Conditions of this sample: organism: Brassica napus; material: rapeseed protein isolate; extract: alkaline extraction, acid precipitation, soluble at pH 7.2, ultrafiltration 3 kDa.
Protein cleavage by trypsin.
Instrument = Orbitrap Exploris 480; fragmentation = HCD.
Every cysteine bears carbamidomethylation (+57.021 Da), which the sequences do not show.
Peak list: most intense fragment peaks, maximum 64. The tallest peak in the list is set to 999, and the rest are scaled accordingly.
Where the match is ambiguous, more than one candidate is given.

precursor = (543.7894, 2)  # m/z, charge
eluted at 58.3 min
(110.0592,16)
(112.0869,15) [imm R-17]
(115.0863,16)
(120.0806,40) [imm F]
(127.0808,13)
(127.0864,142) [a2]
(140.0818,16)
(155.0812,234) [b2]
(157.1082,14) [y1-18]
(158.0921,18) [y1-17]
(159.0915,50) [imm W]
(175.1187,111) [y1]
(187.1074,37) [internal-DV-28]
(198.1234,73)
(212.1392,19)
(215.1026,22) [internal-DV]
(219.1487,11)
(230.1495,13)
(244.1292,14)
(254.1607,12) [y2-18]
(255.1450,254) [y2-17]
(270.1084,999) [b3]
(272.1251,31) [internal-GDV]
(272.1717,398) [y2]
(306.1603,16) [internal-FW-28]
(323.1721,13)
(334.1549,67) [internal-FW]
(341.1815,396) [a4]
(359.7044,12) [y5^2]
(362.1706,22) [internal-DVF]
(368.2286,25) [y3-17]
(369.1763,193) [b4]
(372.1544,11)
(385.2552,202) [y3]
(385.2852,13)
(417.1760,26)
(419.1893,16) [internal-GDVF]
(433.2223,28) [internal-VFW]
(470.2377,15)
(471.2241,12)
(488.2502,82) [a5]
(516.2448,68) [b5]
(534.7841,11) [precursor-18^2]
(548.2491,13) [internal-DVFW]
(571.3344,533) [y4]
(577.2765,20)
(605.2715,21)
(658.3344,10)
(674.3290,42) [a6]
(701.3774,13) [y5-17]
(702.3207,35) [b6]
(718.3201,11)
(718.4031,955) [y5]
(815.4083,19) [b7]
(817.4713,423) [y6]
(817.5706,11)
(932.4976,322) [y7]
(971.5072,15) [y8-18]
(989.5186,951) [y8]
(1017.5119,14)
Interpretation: PGDVFWIPR
Posterior probability: 0.99
Not ruled out: -
Modifications: none
Molecular formula: C53H75N13O12
Calculated monoisotopic mass: 1085.5658 Da
Precursor error: -1.4 ppm
Intensity explained: 95%
Cleavages seen: 8 of 8
Observed mass: 1085.564 Da
Specificity: one end was not made by the enzyme